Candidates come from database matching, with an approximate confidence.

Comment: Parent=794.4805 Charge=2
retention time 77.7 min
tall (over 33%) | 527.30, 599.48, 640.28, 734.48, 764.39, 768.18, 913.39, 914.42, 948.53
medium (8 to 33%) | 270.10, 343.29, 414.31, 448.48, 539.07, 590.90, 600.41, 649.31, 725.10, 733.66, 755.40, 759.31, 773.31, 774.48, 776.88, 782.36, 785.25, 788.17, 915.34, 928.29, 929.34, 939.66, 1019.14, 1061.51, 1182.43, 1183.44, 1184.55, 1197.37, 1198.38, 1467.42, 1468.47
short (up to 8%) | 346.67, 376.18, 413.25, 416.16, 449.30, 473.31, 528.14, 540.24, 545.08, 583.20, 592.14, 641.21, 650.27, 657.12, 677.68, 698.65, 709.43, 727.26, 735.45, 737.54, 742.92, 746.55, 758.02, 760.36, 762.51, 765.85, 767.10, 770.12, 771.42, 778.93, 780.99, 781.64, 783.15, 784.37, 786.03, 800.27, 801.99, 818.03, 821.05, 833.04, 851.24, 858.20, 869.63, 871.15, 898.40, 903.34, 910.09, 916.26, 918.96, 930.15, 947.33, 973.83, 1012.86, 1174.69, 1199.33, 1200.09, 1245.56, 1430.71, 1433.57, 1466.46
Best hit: [TMT6plex]-LALLPSDC[Carbamidomethyl]LK[TMT6plex]
ID confidence: 99%
Not ruled out: nothing close
Molecular formula: C66[13C]8H128N14[15N]2O19S | Precursor error: -0.4 ppm | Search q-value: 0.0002 | Protein: Kelch-like protein 25 (Klhl25, Q8R2P1) | Location: 238-247 | Measured neutral mass: 1586.946 Da | Stretches of unproven order: C8-L9
Peaks accounted for:
343.29 → b1
376.18 → y1
414.31 → b2
527.30 → b3
528.14 → b3 M+1
640.28 → b4
641.21 → b4 M+1
649.31 → y3
650.27 → y3 M+1
709.43 → a5
737.54 → b5
764.39 → y4
785.25 → parent-H2O(2+)
948.53 → y6
1061.51 → y7
1174.69 → y8
1245.56 → y9

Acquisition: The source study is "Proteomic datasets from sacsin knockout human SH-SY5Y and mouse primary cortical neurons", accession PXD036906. Species sampled: Mus musculus. Protease for the digest: trypsin. MS2 fragmentation method: CID. MS2 resolution: low (0.5 m/z tolerance).